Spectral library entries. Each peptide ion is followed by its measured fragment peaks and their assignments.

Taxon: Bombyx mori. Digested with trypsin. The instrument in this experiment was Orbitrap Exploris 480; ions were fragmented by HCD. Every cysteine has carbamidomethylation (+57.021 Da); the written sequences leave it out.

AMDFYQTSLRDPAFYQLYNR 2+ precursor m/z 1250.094
1171.593 100 y9+; 1328.598 69 b11+; 1091.551 54 y17++; 1092.530 31; 1241.591 29 p-NH3++; 175.119 26 y1+; 318.112 13 b3+; 1241.096 11 p-H2O++;
1286.616 9 y10+; 272.136 9 y2-NH3+; 1232.587 8; 1807.808 8; 1262.611 7; 1011.492 7; 1228.093 7; 2326.069 6 b19+ iso1;
1231.585 6; 1726.873 6 y14-NH3+; 1625.811 6 y13-NH3+; 437.187 6 a4+; 856.435 6 y6+; 1727.851 6; 1256.612 6; 1808.788 6;
452.227 5 y3+; 1213.574 5 b10+; 435.200 5 y3-NH3+; 1154.564 5 y9-NH3+; 465.181 5 b4+; 289.163 5 y2+; 1425.694 5 y11-NH3+; 292.130 4 internal YQ;
565.311 4 y4+; 1198.610 4; 2325.072 4 b19+; 1643.767 4 b14+; 628.246 4 b5+; 1083.036 4 y17-NH3++; 693.373 4 y5+; 1806.842 4 b15+;
1934.885 3 b16+; 1083.525 3; 175.091 3 a2+; 1003.502 3 y7+; 1268.608 3 y10-H2O+; 822.411 3; 1496.689 3 b13+; 600.247 3 a5+;
1854.920 3 y15-NH3+; 753.303 3; 1218.080 3; 651.259 3; 2019.957 3; 1538.770 3 y12-NH3+; 821.926 3 y13++; 1149.061 2 y18++;
872.446 2 y14++; 418.173 2; 203.086 2 b2+; 497.204 2; 2343.082 2; 2047.981 2 b17+; 439.198 2 internal FYQ; 255.109 2;
548.286 2 y4-NH3+; 1311.576 2 b11-NH3+; 235.108 2; 283.145 2 internal FY-CO; 1243.042 2; 756.297 2 b6+; 778.409 2 y12++; 1018.010 2 y16++;
278.114 2 internal YN; 868.323 2; 566.169 2; 405.215 2 internal YQL; 1140.548 2 y18-NH3++; 409.220 2; 1179.559 2; 1627.773 2;
1171.335 2; 426.166 2 internal DFY; 2018.006 2 y16-NH3+; 839.380 2; 936.979 2; 311.140 2 internal FY; 2212.029 2; 822.893 2;
1074.534 1 y8+; 639.260 1; 967.400 1; 1936.851 1; 1200.592 1; 1728.803 1; 720.377 1 internal PAFYQL; 1235.069 1;
288.084 1; 1082.550 1 y17-H2O++; 1153.590 1; 205.860 1
Probability correct: 0.99

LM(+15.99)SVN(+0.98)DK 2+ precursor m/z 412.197
180.102 100; 262.142 73 y2+; 129.103 60 y1-H2O+; 563.270 60 y5+; 710.305 57 y6+; 169.134 55; 147.113 48 y1+; 646.307 32 y6-CH4SO+;
377.167 32 y3+; 579.264 31; 217.137 31; 130.087 24 y1-NH3+; 155.118 23; 261.128 19 b2+; 110.071 17; 562.283 17;
197.129 15 b2-CH4SO+; 175.120 14; 564.283 14; 266.151 13; 136.076 13; 187.108 12; 234.146 12; 133.061 12;
159.113 12; 376.183 11; 380.198 11 p-CH4SO++; 87.100 10; 692.293 10 y6-H2O+; 238.157 10; 709.322 9; 645.319 9;
476.234 9 y4+; 341.212 9; 88.039 9 D immonium; 166.062 8; 226.119 8; 498.256 8 b5-CH4SO+; 102.055 8; 244.130 8 y2-H2O+;
545.254 8 y5-H2O+; 492.230 7; 120.081 7; 468.293 7; 596.261 7; 395.234 7; 373.171 6; 449.170 6 internal M(+15.99)SVN(+0.98);
199.072 6; 334.145 6 internal M(+15.99)SV; 394.246 6; 244.101 6; 258.149 6; 87.055 6; 359.156 6 y3-H2O+; 303.214 6;
104.053 6 M immonium; 547.317 6; 171.076 5; 322.973 5; 544.334 5; 235.074 5; 515.294 5; 365.981 5;
173.093 5; 391.184 5; 348.160 4 b3+; 101.108 4 K immonium; 101.071 4; 379.705 4; 245.113 4 y2-NH3+; 305.962 4;
323.658 4; 166.115 4; 436.231 4; 112.088 4; 215.140 4; 302.134 4 internal SVN(+0.98); 333.213 4; 561.261 4;
204.135 4; 141.103 4; 159.077 4; 284.163 4 b3-CH4SO+; 189.088 3; 194.057 3; 119.082 3; 628.297 3;
115.087 3; 417.167 3; 169.097 3; 255.147 3; 394.176 3; 329.154 3; 531.257 3; 158.093 3;
391.093 3; 252.134 3; 272.172 3; 215.102 3
Probability correct: 0.98